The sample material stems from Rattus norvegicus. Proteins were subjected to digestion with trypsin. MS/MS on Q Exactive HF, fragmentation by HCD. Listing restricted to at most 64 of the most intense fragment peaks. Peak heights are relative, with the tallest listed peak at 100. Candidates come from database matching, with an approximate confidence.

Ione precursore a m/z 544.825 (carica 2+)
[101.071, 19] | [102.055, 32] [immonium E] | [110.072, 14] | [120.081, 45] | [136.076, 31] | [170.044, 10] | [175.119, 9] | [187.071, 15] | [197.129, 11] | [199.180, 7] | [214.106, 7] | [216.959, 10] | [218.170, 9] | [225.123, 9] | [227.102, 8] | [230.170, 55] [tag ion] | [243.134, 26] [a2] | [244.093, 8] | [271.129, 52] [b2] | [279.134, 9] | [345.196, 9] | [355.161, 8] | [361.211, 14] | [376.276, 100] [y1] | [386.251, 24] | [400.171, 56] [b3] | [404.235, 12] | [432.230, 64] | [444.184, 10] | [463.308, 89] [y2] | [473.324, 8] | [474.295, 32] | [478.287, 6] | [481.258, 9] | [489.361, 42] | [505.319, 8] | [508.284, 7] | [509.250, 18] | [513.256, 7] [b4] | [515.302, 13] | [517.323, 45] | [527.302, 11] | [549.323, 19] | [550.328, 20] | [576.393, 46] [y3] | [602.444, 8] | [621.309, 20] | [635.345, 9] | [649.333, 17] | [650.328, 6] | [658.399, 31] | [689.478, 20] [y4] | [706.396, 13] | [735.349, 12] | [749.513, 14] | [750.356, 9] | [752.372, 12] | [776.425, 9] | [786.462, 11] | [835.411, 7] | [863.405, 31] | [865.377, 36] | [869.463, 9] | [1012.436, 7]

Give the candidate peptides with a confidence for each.
  [Acetyl]-IDEILSK[TMT6plex], probability 99%